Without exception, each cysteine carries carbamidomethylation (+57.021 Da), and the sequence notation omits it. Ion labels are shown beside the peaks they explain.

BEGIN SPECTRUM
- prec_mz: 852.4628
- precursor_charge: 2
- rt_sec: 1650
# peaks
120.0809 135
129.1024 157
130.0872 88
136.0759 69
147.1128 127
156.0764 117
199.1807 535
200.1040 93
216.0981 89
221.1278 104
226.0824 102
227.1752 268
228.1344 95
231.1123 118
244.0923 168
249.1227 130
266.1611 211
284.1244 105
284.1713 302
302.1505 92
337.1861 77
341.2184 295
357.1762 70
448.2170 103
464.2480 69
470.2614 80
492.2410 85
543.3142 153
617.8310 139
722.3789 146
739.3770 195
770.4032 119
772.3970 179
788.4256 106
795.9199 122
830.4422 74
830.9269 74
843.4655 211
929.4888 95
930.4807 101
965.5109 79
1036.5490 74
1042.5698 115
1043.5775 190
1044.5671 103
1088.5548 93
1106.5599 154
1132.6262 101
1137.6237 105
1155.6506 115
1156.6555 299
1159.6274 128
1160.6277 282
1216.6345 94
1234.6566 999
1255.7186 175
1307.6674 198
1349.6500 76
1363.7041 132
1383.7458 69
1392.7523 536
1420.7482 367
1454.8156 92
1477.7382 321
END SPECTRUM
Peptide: none found

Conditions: Sample: Plasmodium falciparum 3D7. The protease used was trypsin. Fragmentation: HCD; instrument: Q Exactive HF.